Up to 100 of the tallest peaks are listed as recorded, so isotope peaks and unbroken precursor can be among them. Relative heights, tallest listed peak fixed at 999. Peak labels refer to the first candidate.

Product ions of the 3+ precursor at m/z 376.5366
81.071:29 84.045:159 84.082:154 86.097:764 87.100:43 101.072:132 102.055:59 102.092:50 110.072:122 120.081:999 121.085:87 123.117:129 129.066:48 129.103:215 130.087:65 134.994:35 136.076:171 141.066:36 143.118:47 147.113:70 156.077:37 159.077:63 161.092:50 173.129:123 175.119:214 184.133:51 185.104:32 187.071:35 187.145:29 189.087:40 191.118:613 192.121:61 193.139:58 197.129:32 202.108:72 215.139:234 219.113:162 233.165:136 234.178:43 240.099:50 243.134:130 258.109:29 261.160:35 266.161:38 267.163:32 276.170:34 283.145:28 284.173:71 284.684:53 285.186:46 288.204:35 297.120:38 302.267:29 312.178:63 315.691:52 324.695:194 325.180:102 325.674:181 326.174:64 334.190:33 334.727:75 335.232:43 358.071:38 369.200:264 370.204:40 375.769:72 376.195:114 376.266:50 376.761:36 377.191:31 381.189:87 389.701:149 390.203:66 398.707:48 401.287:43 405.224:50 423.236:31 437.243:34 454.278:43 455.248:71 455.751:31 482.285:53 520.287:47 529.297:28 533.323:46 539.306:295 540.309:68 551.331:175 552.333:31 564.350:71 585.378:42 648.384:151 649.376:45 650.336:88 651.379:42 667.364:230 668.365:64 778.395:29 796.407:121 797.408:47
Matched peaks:
imm(E-H2O): 84.045
imm(L/I): 86.097
imm(L/I) isotope: 87.100
imm(Q): 101.072
imm(E): 102.055
imm(H): 110.072
imm(F): 120.081
imm(F) isotope: 121.085
y1: 175.119
y3 2+: 185.104
a2: 191.118
a2 isotope: 192.121
internal LE-CO: 215.139
b2: 219.113
internal FL-CO: 233.165
internal EQ-H2O: 240.099
internal LE: 243.134
internal EQ: 258.109
internal FL: 261.160
y2: 312.178
y6-NH3 2+: 325.674
y6-NH3 2+ isotope: 326.174
y6 2+: 334.190
y3: 369.200
y3 isotope: 370.204
y7-H2O 2+: 389.701
internal FLE: 390.203
y7 2+: 398.707
y8 2+: 455.248
y8 2+ isotope: 455.751
y4: 482.285
y5: 539.306
y5 isotope: 540.309
y6-NH3: 650.336
y6: 667.364
y6 isotope: 668.365
y7-H2O: 778.395
y7: 796.407
y7 isotope: 797.408
Hits:
1. AFLEQGLGHR [firm]
Mods: none; Theoretical neutral mass: 1126.5883 Da; Error: -0.3 ppm; Explained intensity: 61%; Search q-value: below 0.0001; From protein: EF-hand domain-containing protein (Esi_0023_0082, D8LIW6); Residues: 343-352; Measured neutral mass: 1126.588 Da; Residues whose order the peaks leave open: A1-F2
Likely co-fragmented peptide: ADKLTQSLPPGLHK, 4+, precursor 376.97. Ions: y1 147.113, b2 187.071, y2 284.173, y4 454.278, b5 529.297, y5 551.331, y6 648.384

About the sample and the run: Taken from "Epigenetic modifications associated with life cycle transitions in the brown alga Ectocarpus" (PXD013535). The analysed material came from Ectocarpus siliculosus. Sample details: strain: Ec32; material: histones from isolated nuclei; extract: acid-extracted histones, SDS-PAGE gel band, protease digest. Enzymatic digestion was performed using trypsin. The peptide ions were fragmented by HCD; the mass spectrometer was Q Exactive HF-X.